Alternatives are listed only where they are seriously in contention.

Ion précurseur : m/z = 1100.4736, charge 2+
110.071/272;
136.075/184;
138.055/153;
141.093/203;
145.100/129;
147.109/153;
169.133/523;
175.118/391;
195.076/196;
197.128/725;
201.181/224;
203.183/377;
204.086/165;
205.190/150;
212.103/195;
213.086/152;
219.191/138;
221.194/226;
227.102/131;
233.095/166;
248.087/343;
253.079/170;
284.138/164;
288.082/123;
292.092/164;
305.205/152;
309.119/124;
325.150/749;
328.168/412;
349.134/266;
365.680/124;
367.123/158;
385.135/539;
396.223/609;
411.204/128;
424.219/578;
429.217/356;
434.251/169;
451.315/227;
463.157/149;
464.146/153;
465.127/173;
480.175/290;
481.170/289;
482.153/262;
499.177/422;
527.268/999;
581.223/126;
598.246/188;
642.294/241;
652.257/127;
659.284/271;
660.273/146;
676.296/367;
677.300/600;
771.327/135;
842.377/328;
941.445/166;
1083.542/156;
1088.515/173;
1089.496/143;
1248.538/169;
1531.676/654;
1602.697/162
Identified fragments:
y1+ +R	175.118
y4+ +HSQ	527.268
y5+ +D	642.294
y6+ +E	771.327
y7+ +A	842.377
y8+ +V	941.445
y9+ +F	1088.515
y10+ +C[Carbamidomethyl]	1248.538
y12+ +PW	1531.676
y13+ +A	1602.697
b2+ +NP	212.103
b5+ +DGD	499.177
b6+ +V	598.246
b2-NH3+	195.076
b3-H2O+	309.119
b4-NH3+	367.123
b5-H2O+	481.170
b5-NH3+	482.153
b6-NH3+	581.223
b7-NH3+	652.257
internal DGD	288.082
internal PDGD	385.135
immonium H	110.071
Best match: NPDGDVAPWC[Carbamidomethyl]FVAEDHSQR (almost certain)
Mods: carbamidomethylation on C10
Precursor error: -5.1 ppm
Backbone bonds with an ion: 12 of 18
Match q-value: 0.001
Stretches of unproven order: N1-P2, D3-D5, P8-W9, H16-Q18

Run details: The sample was sourced from Penaeus vannamei. Recorded for this sample: material: hepatopancreas; treatment: white spot syndrome virus infection; time: 12 h post infection. Digestion enzyme: trypsin. The measurements were made on Q Exactive HF.